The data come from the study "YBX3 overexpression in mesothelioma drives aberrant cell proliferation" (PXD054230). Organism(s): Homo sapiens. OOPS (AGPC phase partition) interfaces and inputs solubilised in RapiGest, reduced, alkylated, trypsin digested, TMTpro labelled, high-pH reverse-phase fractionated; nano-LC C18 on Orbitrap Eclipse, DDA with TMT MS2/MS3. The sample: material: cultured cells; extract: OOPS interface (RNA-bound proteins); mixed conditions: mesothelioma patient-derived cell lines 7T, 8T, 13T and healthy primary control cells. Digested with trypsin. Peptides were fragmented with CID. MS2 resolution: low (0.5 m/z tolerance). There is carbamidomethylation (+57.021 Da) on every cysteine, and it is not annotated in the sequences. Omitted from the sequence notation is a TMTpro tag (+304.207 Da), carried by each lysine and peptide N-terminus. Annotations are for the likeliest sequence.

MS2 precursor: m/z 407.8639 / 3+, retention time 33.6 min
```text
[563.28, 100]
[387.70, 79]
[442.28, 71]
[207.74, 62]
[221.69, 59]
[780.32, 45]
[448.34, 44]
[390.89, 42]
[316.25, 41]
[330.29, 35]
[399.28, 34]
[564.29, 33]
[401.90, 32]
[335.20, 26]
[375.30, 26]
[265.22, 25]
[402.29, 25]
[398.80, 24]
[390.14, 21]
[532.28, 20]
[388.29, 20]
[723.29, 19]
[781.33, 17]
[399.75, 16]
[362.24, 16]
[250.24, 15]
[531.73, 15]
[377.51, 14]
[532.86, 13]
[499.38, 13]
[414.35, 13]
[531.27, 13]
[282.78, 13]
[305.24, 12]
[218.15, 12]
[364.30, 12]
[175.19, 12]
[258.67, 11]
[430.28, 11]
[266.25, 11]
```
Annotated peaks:
y1: 175.19
b1^2: 221.69
b2^2: 250.24
b3^2: 330.29
y2: 335.20
y5^2: 362.24
b4^2: 387.70
y6^2: 390.89
precursor-H2O^3: 401.90
a1: 414.35
y3-H2O: 430.28
b1: 442.28
y3: 448.34
b2: 499.38
y4: 563.28
y4+i: 564.29
y5: 723.29
y6: 780.32
y6+i: 781.33
Rank 1: HGCDICR (firm)
Modifications: only the fixed ones | Formula: C42[13C]7H81N15[15N]2O15S2 | Matched intensity: 61% | Cleavages seen: 6 of 6 | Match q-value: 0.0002